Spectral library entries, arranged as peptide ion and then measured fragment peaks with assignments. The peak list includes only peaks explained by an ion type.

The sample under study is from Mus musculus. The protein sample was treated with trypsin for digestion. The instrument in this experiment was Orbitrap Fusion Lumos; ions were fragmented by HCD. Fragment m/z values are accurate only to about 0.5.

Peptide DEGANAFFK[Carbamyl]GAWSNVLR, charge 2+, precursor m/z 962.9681
120.15	39	imm F
175.30	44	y1
217.35	15	a2
245.27	40	b2
288.41	51	y2
302.40	70	b3
373.42	38	b4
387.44	28	y3
470.37	27	b5-NH3
501.61	66	y4
540.28	25	b6-H2O
541.36	65	b6-NH3
558.34	77	b6
559.21	23	b6 isotope
588.48	100	y5
705.40	47	b7
706.43	23	b7 isotope
774.52	98	y6
902.58	51	y8
903.65	15	y8 isotope
1220.67	51	y10
1367.86	19	y11
Match confidence: 90%